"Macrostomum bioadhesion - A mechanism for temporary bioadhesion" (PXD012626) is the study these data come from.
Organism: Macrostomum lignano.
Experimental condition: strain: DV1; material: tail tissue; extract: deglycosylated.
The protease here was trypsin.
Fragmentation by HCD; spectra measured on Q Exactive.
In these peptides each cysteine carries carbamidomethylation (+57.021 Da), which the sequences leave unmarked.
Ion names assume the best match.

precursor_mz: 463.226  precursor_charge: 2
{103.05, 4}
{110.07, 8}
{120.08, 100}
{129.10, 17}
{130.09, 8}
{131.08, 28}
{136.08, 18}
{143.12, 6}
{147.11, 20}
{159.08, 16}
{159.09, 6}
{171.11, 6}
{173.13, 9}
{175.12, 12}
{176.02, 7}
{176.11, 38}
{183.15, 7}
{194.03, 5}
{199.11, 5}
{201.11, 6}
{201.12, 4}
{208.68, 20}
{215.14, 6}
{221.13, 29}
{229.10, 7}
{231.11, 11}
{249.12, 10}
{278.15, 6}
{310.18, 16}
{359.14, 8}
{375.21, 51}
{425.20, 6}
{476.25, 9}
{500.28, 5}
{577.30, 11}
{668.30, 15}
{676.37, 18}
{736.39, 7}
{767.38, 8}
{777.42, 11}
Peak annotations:
129.10: y1-H2O
130.09: y1-NH3
131.08: a2
136.08: immonium Y
147.11: y1
159.08: b2
159.09: immonium W
310.18: y2
359.14: internal-GWD
425.20: y3
668.30: y5
767.38: y6
Match: SAVGWDYK
Confidence: 0.99
Mods: none
Calculated monoisotopic mass: 924.4341 Da
Bond coverage: 5 of 7
Measured neutral mass: 924.437 Da
Order not shown by the fragments: S1-A2, G4-W5